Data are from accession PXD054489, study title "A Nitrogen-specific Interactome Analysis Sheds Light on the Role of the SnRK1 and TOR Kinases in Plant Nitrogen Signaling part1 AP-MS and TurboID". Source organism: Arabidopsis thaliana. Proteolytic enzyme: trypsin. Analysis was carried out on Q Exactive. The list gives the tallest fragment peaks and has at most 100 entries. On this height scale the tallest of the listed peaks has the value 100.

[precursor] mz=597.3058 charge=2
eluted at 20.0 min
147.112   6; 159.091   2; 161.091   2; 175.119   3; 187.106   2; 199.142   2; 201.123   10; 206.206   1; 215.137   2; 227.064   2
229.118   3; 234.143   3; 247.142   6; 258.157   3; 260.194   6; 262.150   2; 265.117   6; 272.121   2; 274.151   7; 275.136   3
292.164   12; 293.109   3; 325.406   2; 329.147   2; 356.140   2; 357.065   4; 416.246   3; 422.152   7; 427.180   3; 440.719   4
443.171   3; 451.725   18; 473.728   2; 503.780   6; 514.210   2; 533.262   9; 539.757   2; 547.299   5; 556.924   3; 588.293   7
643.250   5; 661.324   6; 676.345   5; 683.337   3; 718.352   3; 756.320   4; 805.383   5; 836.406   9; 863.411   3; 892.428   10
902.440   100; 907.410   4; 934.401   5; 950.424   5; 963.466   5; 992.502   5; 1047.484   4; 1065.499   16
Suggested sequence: KYPEEASELK (0.99)
Mods: none; Molecular formula: C53H84N12O19; Bond coverage: 8 of 9; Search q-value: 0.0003
Labelled peaks: 147.112 y1, 260.194 y2, 547.299 y5, 676.345 y6, 902.440 y8, 451.725 y8^2, 1065.499 y9, 533.262 y9^2, 292.164 b2, 718.352 b6, 805.383 b7, 934.401 b8, 1047.484 b9, 274.151 b2-H2O, 275.136 b2-NH3, 588.293 parent-H2O^2, 356.140 internal PEE, 427.180 internal PEEA, 514.210 internal PEEAS, 643.250 internal PEEASE